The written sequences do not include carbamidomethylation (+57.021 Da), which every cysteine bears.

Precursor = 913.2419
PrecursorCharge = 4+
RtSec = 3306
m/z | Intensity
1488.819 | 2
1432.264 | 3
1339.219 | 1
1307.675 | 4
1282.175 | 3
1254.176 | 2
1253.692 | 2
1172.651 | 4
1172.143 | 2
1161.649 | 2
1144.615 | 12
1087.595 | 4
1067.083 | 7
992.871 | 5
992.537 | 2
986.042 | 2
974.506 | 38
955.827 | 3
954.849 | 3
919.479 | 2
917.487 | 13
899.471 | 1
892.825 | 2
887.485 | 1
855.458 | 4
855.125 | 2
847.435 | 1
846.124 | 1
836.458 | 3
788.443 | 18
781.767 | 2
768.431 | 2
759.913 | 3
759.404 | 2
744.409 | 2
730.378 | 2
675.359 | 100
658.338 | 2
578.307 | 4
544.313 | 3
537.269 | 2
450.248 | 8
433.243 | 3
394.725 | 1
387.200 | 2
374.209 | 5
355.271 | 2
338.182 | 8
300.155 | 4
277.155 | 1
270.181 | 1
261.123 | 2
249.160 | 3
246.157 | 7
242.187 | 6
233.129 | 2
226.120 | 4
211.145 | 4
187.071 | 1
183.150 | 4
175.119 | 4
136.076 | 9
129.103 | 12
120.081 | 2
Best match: IKLYSESLARYGKSPYLYPLYGLGELPQGFAR
P(correct): 0.90
Modified residues: none
Molecular formula: C173H261N41O46
Monoisotopic mass: 3648.9344 Da
Mass error: +1.1 ppm
Intensity explained: 86%
Bond coverage: 14 of 31
Peak identities:
y1 175.119
y2 246.157
y4 450.248
y5 578.307
y6 675.359
y6^2+ 338.182
y7 788.443
y7^2+ 394.725
y8 917.487
y9 974.506
y10 1087.595
y11 1144.615
y12 1307.675
y14^2+ 759.404
b2 242.187
b3 355.271
b18^2+ 1067.083
b20^2+ 1172.143
b20^3+ 781.767
b22^2+ 1282.175
b22^3+ 855.125
b23^3+ 892.825
b25^3+ 954.849
b26^3+ 992.537
y6-17 658.338
y8-18 899.471
int(PL-28) 183.150
int(GE) 187.071
int(PL) 211.145
int(PQ) 226.120
int(PY-28) 233.129
int(LY-28) 249.160
int(PY) 261.123
int(LY) 277.155
int(LGE) 300.155
int(PYL) 374.209
int(PYLY) 537.269
int(PLYGL) 544.313
imm. F 120.081
imm. Y 136.076
b22^3+ iso1 855.458
b26^3+ iso1 992.871
b20^2+ iso1 1172.651

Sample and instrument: This one is from Homo sapiens. Proteins were subjected to digestion with trypsin. Fragmented using HCD.